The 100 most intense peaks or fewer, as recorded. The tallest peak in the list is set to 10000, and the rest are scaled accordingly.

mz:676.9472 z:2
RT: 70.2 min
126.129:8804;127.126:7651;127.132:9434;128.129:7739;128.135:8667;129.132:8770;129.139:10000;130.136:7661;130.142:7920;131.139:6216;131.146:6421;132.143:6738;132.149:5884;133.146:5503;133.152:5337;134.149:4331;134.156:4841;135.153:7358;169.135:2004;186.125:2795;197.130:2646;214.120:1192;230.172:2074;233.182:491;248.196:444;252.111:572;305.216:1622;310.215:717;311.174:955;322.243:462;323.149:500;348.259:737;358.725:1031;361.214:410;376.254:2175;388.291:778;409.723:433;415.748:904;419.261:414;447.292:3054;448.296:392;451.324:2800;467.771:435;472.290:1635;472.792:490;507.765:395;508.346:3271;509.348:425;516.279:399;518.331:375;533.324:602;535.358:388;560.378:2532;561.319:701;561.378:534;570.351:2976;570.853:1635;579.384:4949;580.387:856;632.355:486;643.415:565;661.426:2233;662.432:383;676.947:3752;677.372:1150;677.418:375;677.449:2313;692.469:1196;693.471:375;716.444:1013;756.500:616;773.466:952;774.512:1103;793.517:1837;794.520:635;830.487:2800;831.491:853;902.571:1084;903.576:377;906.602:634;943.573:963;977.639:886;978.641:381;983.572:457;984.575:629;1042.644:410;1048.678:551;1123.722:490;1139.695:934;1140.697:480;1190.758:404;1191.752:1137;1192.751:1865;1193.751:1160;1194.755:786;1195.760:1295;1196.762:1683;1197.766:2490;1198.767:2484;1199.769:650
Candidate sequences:
* [+304.2071]-AAITLQK[+304.2071] (prob. 99%)
Formula: C49[13C]14H111N11[15N]4O16
Error: +8.4 ppm
Explained intensity: 74%
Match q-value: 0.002
Source protein: SID1 transmembrane family member 1 (Sidt1, Q6AXF6)
Residues: 244-250
Protein's organism: Mus musculus
Assigned peaks:
  129.139 tag reporter
  127.132 tag reporter
  126.129 tag reporter
  129.132 tag reporter
  128.135 tag reporter
  130.142 tag reporter
  128.129 tag reporter
  130.136 tag reporter
  127.126 tag reporter
  135.153 tag reporter
  132.143 tag reporter
  131.146 tag reporter
  131.139 tag reporter
  132.149 tag reporter
  133.146 tag reporter
  133.152 tag reporter
  579.384 y2
  134.156 tag reporter
  134.149 tag reporter
  676.947 prec++
  447.292 b2
  451.324 y1
  560.378 b3
  677.449 prec++ 13C
  661.426 b4
  376.254 b1
  793.517 y4
  305.216 tag ion
  692.469 y3
  774.512 b5
  902.571 b6
  977.639 y6
  580.387 y2 13C
  348.259 a1
  794.520 y4 13C
  906.602 y5
  756.500 b5-H2O
  643.415 b4-H2O
  561.378 b3 13C
  448.296 b2 13C
  662.432 b4 13C
  978.641 y6 13C
  903.576 b6 13C
  693.471 y3 13C

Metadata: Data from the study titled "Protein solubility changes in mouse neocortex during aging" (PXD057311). This one is from Mus musculus. Experimental condition: run type: fraction series; material: neocortex; fraction: basic pH fraction 20. Digestion of the proteins employed trypsin. For these measurements the instrument was Orbitrap Exploris 480 and fragmentation was done by HCD.